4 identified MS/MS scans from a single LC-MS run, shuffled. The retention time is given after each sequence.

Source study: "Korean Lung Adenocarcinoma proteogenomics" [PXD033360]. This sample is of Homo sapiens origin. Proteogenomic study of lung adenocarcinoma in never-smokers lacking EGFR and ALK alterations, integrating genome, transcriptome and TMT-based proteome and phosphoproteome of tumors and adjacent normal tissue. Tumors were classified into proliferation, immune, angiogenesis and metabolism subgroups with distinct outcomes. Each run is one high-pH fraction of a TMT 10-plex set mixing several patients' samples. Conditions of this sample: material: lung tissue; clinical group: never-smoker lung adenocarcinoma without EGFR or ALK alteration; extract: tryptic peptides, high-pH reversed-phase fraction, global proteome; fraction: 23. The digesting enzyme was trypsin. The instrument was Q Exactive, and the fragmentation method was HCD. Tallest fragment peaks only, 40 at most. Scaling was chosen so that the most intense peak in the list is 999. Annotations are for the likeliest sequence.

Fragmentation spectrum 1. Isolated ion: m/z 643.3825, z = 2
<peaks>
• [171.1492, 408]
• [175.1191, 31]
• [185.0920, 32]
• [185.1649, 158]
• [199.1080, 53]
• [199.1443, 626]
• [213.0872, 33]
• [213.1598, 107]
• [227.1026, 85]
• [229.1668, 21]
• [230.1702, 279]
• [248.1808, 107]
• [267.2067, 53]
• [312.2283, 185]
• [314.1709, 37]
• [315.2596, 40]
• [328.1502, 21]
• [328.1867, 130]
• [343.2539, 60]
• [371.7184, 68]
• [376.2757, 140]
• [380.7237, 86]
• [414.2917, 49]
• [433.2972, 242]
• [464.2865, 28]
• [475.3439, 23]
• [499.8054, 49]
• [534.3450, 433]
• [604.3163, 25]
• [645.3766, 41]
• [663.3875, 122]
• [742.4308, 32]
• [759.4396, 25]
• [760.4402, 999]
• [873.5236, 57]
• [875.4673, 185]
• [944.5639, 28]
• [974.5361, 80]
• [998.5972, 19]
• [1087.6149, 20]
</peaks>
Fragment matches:
376.2757 → y(1) +K(tmt)
433.2972 → y(2) +G
534.3450 → y(3) +T
663.3875 → y(4) +E
760.4402 → y(5) +P
380.7237 → y(5)²⁺
875.4673 → y(6) +D
974.5361 → y(7) +V
1087.6149 → y(8) +I
199.1443 → b(2) +VV
312.2283 → b(3) +I
645.3766 → y(4)-H2O
742.4308 → y(5)-H2O
371.7184 → y(5)-H2O²⁺
171.1492 → a(2)
185.0920 → internal DP-CO
185.1649 → internal VI-CO
199.1080 → internal PE-CO
213.0872 → internal DP
213.1598 → internal VI
227.1026 → internal PE
328.1502 → internal PET
328.1867 → internal IVD
230.1702 → tag ion
Proposed sequence: VVIVDPETGK(tmt)
P(correct): 99%
Elution time: 117.6 minutes

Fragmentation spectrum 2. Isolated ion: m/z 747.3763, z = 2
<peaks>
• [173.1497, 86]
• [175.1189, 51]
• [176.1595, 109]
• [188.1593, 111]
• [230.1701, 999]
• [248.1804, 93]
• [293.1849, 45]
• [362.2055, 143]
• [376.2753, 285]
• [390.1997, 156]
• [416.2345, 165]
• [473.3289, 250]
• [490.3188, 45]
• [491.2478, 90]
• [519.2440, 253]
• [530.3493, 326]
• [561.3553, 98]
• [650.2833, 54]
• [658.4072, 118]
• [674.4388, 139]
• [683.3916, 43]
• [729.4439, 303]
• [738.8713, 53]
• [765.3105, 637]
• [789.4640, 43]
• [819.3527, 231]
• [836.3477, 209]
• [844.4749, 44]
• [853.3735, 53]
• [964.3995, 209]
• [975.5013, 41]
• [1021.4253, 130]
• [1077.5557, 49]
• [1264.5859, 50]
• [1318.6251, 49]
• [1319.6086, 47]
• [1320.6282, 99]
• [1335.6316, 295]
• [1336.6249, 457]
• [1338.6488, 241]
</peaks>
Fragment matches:
376.2753 → y(1) +K(tmt)
473.3289 → y(2) +P
530.3493 → y(3) +G
658.4072 → y(4) +Q
729.4439 → y(5) +A
844.4749 → y(6) +D
390.1997 → b(1) +(tmt)-C(cam)
519.2440 → b(2) +E
650.2833 → b(3) +M
765.3105 → b(4) +D
836.3477 → b(5) +A
964.3995 → b(6) +Q
1021.4253 → b(7) +G
362.2055 → a(1)
491.2478 → a(2)
738.8713 → precursor-NH3²⁺
230.1701 → tag ion
Proposed sequence: (tmt)-C(cam)EMDAQGPK(tmt)
P(correct): 99%
Elution time: 99.1 minutes

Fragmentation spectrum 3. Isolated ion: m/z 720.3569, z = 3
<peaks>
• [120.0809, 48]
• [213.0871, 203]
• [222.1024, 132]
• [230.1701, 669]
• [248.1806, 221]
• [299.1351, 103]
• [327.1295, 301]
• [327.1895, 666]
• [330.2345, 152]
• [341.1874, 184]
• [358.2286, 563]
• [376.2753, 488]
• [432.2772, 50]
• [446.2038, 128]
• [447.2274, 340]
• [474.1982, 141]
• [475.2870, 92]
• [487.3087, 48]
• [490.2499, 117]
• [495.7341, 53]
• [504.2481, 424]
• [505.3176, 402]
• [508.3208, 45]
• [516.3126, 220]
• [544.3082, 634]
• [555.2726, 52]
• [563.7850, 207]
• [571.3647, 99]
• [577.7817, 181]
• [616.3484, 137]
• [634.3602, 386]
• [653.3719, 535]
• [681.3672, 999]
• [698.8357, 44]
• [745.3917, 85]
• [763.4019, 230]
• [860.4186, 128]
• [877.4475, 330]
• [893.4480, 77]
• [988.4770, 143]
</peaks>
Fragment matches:
376.2753 → y(1) +K(tmt)
505.3176 → y(2) +E
634.3602 → y(3) +E
763.4019 → y(4) +E
877.4475 → y(5) +N
358.2286 → b(1) +(tmt)-Q
544.3082 → b(2) +W
681.3672 → b(3) +H
341.1874 → b(3)²⁺
893.4480 → b(5) +PD
447.2274 → b(5)²⁺
504.2481 → b(6)²⁺ +N
577.7817 → b(7)²⁺ +F
698.8357 → b(9)²⁺ +QN
487.3087 → y(2)-H2O
616.3484 → y(3)-H2O
745.3917 → y(4)-H2O
860.4186 → y(5)-NH3
988.4770 → y(6)-NH3
495.7341 → b(6)-NH3²⁺
330.2345 → a(1)
516.3126 → a(2)
653.3719 → a(3)
213.0871 → internal PD
327.1295 → internal PDN
474.1982 → internal PDNF
120.0809 → immonium F
230.1701 → tag ion
Proposed sequence: (tmt)-QWHPDNFQNEEEK(tmt)
P(correct): 99%
Elution time: 115.0 minutes

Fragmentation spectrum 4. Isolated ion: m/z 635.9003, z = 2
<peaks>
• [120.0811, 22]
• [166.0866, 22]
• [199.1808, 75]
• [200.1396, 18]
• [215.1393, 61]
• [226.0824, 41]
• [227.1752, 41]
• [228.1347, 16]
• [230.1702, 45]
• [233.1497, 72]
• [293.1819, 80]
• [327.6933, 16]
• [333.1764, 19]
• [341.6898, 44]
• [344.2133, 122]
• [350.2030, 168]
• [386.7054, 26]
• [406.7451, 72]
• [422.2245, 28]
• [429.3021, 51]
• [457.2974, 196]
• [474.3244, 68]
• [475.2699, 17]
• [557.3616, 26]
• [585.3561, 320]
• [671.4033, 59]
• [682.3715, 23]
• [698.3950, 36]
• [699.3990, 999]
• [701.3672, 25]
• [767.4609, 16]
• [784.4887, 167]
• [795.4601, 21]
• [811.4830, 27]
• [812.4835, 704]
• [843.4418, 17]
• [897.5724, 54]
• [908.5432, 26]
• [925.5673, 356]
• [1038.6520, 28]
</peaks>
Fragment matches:
233.1497 → y(2) +LT
344.2133 → b(1) +(tmt)-N
457.2974 → b(2) +L
585.3561 → b(3) +Q
699.3990 → b(4) +N
812.4835 → b(5) +L
925.5673 → b(6) +L
1038.6520 → b(7) +I
215.1393 → y(2)-H2O
682.3715 → b(4)-NH3
795.4601 → b(5)-NH3
908.5432 → b(6)-NH3
429.3021 → a(2)
557.3616 → a(3)
671.4033 → a(4)
784.4887 → a(5)
897.5724 → a(6)
199.1808 → internal LL-CO
200.1396 → internal NL-CO
227.1752 → internal LL
228.1347 → internal NL
230.1702 → tag ion
Proposed sequence: (tmt)-NLQNLLILT
P(correct): 99%
Elution time: 179.6 minutes